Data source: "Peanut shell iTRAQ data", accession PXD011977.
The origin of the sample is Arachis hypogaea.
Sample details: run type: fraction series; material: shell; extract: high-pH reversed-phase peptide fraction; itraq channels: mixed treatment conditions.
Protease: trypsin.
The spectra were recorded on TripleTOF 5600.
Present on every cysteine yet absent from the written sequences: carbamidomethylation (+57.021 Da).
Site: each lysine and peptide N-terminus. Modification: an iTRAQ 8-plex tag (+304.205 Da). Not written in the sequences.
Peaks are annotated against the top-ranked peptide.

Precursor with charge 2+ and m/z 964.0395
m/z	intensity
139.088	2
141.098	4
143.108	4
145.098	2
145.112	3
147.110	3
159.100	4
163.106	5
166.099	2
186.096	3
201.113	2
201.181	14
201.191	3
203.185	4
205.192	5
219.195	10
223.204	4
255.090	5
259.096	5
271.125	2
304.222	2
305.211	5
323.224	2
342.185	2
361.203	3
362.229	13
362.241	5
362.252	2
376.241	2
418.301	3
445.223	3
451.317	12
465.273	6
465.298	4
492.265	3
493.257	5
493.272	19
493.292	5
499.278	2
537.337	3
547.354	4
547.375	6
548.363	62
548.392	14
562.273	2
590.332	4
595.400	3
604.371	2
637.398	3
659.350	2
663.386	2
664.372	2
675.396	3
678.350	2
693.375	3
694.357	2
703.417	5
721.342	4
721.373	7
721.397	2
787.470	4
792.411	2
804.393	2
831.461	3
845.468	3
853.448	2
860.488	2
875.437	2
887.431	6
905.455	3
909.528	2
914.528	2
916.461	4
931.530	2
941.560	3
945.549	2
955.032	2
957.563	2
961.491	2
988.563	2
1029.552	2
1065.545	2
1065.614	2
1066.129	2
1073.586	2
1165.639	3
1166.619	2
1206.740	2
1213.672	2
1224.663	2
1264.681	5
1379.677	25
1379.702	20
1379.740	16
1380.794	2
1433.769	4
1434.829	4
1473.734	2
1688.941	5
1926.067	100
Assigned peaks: 451.32 is y1; 548.36 is y2; 663.39 is y3; 909.53 is y5; 362.23 is b1; 493.27 is b2; 590.33 is b3; 721.37 is b4; 905.46 is b6; 1264.68 is b9; 1379.70 is b10; 887.43 is b6-H2O; 465.27 is a2; 693.38 is a4; 955.03 is precursor-H2O^2; 305.21 is cleaved tag
Putative IDs: {"GMPMPSIFVDPK": "99%"}
PTMs: only the fixed ones
Elemental formula: C74[13C]14H143N19[15N]2O22S2
Calculated monoisotopic mass: 1926.0568 Da
Mass error: +3.9 ppm
Source protein: Tyrosinase copper-binding domain-containing protein (Ahy_B10g101017, A0A444WYG1)
Measured neutral mass: 1926.064 Da
Stretches of unproven order: P5-S6, F8-V9